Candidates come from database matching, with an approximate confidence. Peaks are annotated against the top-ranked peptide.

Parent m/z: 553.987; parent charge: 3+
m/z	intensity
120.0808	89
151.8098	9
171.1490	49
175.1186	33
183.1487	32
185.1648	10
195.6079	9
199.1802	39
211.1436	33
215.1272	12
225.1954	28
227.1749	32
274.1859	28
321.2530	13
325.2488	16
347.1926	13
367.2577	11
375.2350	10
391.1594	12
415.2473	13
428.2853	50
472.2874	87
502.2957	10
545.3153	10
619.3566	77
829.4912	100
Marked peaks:
mz,ion
120.0808,imm. F
175.1186,y1
183.1487,internal-PL-CO
199.1802,a2
211.1436,internal-PL
227.1749,b2
274.1859,y2
375.2350,y3
391.1594,internal-FEN
415.2473,y7^2+
472.2874,y4
619.3566,y5
829.4912,y7
ID: ILFENLTPLFPTVR
Reliability: 99%
Modifications: none
Share of listed intensity explained: 71%
Bond coverage: 7 of 13
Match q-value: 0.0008
Observed mass: 1658.939 Da

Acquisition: For digestion, trypsin was used. Acquisition was done on Q Exactive HF.